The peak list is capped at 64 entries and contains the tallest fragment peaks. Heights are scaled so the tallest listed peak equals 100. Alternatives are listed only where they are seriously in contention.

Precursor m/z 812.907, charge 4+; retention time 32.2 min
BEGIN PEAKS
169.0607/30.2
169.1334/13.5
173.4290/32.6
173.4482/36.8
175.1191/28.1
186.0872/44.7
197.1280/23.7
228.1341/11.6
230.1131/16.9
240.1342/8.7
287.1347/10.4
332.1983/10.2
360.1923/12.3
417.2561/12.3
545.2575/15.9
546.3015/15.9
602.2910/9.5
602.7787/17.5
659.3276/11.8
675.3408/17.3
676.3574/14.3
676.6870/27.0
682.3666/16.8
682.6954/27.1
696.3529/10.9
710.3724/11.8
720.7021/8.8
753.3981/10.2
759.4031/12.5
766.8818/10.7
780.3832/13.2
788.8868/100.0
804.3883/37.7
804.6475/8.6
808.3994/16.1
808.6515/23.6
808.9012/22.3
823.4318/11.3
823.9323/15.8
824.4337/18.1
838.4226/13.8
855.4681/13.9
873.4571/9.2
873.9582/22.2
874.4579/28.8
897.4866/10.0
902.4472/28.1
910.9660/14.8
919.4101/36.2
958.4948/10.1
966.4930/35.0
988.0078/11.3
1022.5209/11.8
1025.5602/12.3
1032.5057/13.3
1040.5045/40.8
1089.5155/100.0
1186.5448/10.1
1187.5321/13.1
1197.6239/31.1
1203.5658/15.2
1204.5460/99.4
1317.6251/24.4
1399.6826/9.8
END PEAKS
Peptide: GQTQVLNVATLGALGDVQKLDGLDEEENKR with a calcium ion in place of two protons (+37.947 Da) (unlocalised) (40%)
Explained peaks:
m/z 175.1191: y1
m/z 417.2561: y3
m/z 546.3015: y4
m/z 675.3408: y5
m/z 804.3883: y6
m/z 919.4101: y7
m/z 1032.5057: y8
m/z 1089.5155: y9
m/z 545.2575: y9^2+
m/z 1204.5460: y10
m/z 602.7787: y10^2+
m/z 1317.6251: y11
m/z 186.0872: b2
m/z 287.1347: b3
m/z 966.4930: b19^2+
m/z 1186.5448: y10-18
m/z 169.0607: b2-17
m/z 823.4318: b8-17
m/z 808.3994: p-18^4+
m/z 808.6515: p-17^4+
m/z 228.1341: int. QV
m/z 230.1131: int. QT
m/z 808.9012: p-17^4+ M+1

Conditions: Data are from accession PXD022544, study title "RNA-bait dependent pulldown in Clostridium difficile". Source species: Clostridioides difficile 630. Bait RNAs coupled to adaptor-biotin streptavidin Dynabeads M-270; lysate applied, washed, eluted with LDS sample buffer; LC-MS/MS on Orbitrap Fusion. The sample: strain: 630; material: cell lysate; extract: RNA-bait pull-down eluate (streptavidin beads). Digest: trypsin. Recorded with HCD fragmentation (instrument: Orbitrap Fusion).